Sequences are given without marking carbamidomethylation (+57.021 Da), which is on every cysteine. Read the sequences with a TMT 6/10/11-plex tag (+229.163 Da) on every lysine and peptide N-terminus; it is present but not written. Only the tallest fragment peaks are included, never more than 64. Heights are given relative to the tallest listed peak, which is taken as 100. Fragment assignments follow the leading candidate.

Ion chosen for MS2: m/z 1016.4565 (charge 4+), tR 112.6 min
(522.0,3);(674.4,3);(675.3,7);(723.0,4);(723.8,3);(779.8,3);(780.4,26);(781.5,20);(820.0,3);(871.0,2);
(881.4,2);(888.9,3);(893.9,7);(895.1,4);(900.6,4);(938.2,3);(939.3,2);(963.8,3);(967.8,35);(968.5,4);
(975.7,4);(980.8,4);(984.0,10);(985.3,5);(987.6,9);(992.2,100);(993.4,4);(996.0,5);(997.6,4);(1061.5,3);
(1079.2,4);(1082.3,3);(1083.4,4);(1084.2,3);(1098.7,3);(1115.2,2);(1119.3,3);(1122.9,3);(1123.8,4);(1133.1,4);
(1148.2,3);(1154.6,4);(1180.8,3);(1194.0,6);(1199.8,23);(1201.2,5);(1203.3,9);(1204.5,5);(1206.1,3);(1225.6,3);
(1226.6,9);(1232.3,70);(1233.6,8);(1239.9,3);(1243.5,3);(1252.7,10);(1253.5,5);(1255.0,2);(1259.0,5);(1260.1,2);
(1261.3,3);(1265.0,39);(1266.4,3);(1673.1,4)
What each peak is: 881.4 is y7+, 1252.7 is y20++, 1123.8 is b6+, 674.4 is b8++, 780.4 is b10++, 1226.6 is b27+++, 1265.0 is b28+++, 1261.3 is y21-H3PO4++, 1232.3 is b28-H3PO4+++, 992.2 is prec-H3PO4++++
Putative peptide: KVQIPVSHPDPEPVS(ph)DNEDDS(ph)YDEEVHDPR (55%); KVQIPVSHPDPEPVS(ph)DNEDDSY(ph)DEEVHDPR (20%); KVQIPVSHPDPEPVSDNEDDS(ph)Y(ph)DEEVHDPR (10%)
Measured neutral mass: 4061.797 Da

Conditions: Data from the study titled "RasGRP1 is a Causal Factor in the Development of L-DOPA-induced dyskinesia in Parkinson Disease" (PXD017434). The sample is from Mus musculus. The sample: material: striatum; treatment: L-DOPA; extract: phosphopeptide enrichment (Fe-NTA). The proteins underwent trypsin digestion. Instrument = Orbitrap Fusion; fragmentation = CID. The fragment scans are low resolution (about ±0.5 m/z).